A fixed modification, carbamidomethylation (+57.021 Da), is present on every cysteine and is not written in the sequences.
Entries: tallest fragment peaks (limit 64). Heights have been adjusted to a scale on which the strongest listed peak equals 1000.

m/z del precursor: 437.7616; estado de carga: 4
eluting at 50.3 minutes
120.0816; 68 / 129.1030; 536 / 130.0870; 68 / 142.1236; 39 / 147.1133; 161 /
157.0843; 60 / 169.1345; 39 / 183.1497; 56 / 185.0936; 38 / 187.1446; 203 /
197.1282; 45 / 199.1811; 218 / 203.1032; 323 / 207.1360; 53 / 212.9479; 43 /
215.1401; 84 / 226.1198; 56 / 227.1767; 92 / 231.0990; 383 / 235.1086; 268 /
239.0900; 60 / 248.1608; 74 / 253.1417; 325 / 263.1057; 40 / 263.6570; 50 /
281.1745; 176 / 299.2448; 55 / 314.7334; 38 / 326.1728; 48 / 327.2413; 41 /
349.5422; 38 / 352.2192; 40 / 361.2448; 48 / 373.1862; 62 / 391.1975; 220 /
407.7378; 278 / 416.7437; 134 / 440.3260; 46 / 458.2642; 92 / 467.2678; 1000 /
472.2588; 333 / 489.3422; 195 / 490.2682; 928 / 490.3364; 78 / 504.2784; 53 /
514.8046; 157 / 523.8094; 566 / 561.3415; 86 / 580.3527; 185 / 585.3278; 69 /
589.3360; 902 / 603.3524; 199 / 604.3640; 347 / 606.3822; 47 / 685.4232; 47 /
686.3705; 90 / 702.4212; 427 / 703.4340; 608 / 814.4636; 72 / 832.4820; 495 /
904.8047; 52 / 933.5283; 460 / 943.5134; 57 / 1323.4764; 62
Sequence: DFKVVLLTEVDKLTK
ID confidence: almost certain
PTMs: none; Calculated monoisotopic mass: 1747.0131 Da; Protein: Replication factor C subunit 3 (RFC3, P40938); Residues: 128-142; Taxon: Homo sapiens; Observed mass: 1747.017 Da
Annotation:
120.0816; 68 = Imm-F / 129.1030; 536 = y1-H2O / 130.0870; 68 = y1-NH3 / 142.1236; 39 = none / 147.1133; 161 = y1 /
157.0843; 60 = none / 169.1345; 39 = none / 183.1497; 56 = none / 185.0936; 38 = none / 187.1446; 203 = int LT-CO /
197.1282; 45 = int LT-H2O / 199.1811; 218 = int LL-CO / 203.1032; 323 = int TE-CO / 207.1360; 53 = none / 212.9479; 43 = none /
215.1401; 84 = int LT / 226.1198; 56 = none / 227.1767; 92 = int LL / 231.0990; 383 = int TE / 235.1086; 268 = a2 /
239.0900; 60 = none / 248.1608; 74 = y2 / 253.1417; 325 = none / 263.1057; 40 = b2 / 263.6570; 50 = none /
281.1745; 176 = none / 299.2448; 55 = none / 314.7334; 38 = none / 326.1728; 48 = none / 327.2413; 41 = int KVV /
349.5422; 38 = y9+++ / 352.2192; 40 = y6++ / 361.2448; 48 = y3 / 373.1862; 62 = b3-H2O / 391.1975; 220 = b3 /
407.7378; 278 = y7-H2O++ / 416.7437; 134 = y7++ / 440.3260; 46 = int KVVL / 458.2642; 92 = y8-H2O++ / 467.2678; 1000 = y8++ /
472.2588; 333 = b4-H2O / 489.3422; 195 = y4 / 490.2682; 928 = b4 / 490.3364; 78 = none / 504.2784; 53 = none /
514.8046; 157 = y9-H2O++ / 523.8094; 566 = y9++ / 561.3415; 86 = a5 / 580.3527; 185 = y10++ / 585.3278; 69 = none /
589.3360; 902 = b5 / 603.3524; 199 = none / 604.3640; 347 = y5 / 606.3822; 47 = none / 685.4232; 47 = y6-H2O /
686.3705; 90 = none / 702.4212; 427 = b6 / 703.4340; 608 = y6 / 814.4636; 72 = y7-H2O / 832.4820; 495 = y7 /
904.8047; 52 = none / 933.5283; 460 = y8 / 943.5134; 57 = none / 1323.4764; 62 = none

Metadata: The sample was obtained from Homo sapiens. The digesting enzyme was trypsin. The fragments were produced by HCD.